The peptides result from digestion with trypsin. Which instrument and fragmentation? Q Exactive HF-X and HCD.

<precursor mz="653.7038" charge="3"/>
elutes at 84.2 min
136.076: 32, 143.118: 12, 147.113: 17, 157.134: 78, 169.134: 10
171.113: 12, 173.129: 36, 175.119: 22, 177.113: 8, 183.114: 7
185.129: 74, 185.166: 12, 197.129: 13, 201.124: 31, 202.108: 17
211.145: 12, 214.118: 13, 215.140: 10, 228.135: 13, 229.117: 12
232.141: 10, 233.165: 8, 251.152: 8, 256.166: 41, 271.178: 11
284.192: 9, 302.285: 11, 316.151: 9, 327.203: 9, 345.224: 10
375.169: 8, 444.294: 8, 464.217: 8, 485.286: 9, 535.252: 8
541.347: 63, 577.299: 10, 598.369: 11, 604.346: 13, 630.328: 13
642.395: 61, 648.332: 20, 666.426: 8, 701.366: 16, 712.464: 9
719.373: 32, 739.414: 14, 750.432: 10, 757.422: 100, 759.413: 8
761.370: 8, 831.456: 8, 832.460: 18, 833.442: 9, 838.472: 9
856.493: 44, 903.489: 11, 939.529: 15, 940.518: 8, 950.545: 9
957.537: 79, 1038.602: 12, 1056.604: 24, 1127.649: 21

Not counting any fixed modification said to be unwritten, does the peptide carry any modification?
No modification to report.

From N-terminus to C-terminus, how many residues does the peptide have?
A total of 20 residues.

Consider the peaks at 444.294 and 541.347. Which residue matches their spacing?
The distance between the peaks is 97.053, which fits the residue mass of proline (P), 97.053.

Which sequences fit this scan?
{"ALAAGYTALAVTVDTPVLGR": 0.99}

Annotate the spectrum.
y1+ 175.119, y2+ 232.141, y3+ 345.224, y4+ 444.294, y5+ 541.347, y5++ 271.178, y6+ 642.395, y7+ 757.422, y8+ 856.493, y9+ 957.537, y10+ 1056.604, y11+ 1127.649, b2+ 185.129, b3+ 256.166, b4+ 327.203, b7+ 648.332, b8+ 719.373, b9+ 832.460, b10+ 903.489, y7-H2O+ 739.414, y8-H2O+ 838.472, y9-H2O+ 939.529, y9-NH3+ 940.518, y10-H2O+ 1038.602, b7-H2O+ 630.328, b8-H2O+ 701.366, a2+ 157.134, AV-CO internal 143.118, PV-CO internal 169.134, AV internal 171.113, VT-CO internal 173.129, VT-H2O internal 183.114, PV internal 197.129, VT internal 201.124, TVD internal 316.151, imm. Y 136.076

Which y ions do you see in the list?
y1, y2, y3, y4, y5, y6, y7, y8, y9, y10 and y11.

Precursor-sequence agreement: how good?
The deviation from the calculated m/z of 653.7018 is +3.0 ppm.

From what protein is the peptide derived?
Glycolate Oxidase (GOX, D8LDI6), residues 169 to 188.

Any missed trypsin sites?
No site was missed.